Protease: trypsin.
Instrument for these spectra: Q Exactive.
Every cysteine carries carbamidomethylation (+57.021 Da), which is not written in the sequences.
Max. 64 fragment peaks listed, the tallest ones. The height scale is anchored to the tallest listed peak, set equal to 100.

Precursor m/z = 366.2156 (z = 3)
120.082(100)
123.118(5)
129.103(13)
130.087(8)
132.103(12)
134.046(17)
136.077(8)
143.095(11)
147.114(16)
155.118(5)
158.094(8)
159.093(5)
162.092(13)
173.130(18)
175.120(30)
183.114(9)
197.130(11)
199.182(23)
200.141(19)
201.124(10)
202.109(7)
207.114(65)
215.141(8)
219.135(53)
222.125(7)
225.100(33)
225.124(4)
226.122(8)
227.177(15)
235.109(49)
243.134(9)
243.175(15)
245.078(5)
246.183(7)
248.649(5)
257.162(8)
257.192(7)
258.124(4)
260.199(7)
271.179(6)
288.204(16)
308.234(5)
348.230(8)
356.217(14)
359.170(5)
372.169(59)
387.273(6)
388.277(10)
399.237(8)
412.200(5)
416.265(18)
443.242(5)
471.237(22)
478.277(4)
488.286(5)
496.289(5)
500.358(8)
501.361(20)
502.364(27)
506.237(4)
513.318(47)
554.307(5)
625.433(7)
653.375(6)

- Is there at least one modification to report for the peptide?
  No modifications to list.

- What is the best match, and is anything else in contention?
  SHFVLPQLR (prob. 99%)

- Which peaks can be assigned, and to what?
  175.120 -> y1 +R; 288.204 -> y2 +L; 416.265 -> y3 +Q; 513.318 -> y4 +P; 257.162 -> y4^2+; 225.100 -> b2 +SH; 372.169 -> b3 +F; 471.237 -> b4 +V; 158.094 -> y1-NH3; 271.179 -> y2-NH3; 399.237 -> y3-NH3; 496.289 -> y4-NH3; 248.649 -> y4-NH3^2+; 443.242 -> a4; 120.082 -> F immonium

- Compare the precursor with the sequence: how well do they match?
  The error is +5.5 ppm relative to the theoretical m/z of 366.2136.

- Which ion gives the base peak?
  It is F immonium at m/z 120.082: the immonium ion of phenylalanine.

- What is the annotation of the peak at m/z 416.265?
  Ion y3 is the peak at m/z 416.265: the last 3 residues (QLR), charge 1+.